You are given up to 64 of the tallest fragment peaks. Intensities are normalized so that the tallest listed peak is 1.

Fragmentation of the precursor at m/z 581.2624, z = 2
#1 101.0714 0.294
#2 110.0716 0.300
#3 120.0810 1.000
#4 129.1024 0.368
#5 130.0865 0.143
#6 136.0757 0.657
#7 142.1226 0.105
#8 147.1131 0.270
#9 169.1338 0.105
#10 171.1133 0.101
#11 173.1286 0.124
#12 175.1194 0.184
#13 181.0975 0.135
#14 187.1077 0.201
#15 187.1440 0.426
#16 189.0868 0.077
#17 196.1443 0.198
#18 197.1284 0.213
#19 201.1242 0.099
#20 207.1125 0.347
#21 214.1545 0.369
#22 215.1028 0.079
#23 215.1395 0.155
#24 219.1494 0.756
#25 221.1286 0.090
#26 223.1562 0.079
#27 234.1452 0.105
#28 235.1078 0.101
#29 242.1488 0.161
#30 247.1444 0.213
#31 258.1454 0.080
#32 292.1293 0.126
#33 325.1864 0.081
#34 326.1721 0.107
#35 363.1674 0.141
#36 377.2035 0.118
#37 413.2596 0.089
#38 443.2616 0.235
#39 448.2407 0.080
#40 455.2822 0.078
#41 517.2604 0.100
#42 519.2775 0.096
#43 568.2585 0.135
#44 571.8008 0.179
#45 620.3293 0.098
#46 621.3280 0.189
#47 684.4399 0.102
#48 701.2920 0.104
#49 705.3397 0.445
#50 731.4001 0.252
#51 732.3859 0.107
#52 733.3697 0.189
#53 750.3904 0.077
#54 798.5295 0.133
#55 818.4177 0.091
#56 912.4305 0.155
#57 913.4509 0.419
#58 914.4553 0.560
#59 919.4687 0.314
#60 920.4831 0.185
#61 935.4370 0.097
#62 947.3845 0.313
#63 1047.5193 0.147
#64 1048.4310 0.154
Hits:
#1 ITSEYC(cam)NFK | 0.95
Mods: carbamidomethylation on C6
Elemental formula: C51H76N12O17S
Calculated monoisotopic mass: 1160.5172 Da
Mass error: -6.0 ppm
Cleavages seen: 4 of 8
Precursor neutral mass: 1160.510 Da
Order not fixed by the main ion series: S3-Y5, C6-F8
What each peak is: y1+ +K 147.1131, y4+ +C(cam)NF 568.2585, y7+ +SEY 947.3845, y8+ +T 1048.4310, b2+ +IT 215.1395, y1-H2O+ 129.1024, y1-NH3+ 130.0865, b2-H2O+ 197.1284, a2+ 187.1440, imm F 120.0810, imm Y 136.0757

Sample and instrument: enzyme=trypsin. Fragmentation technique: HCD.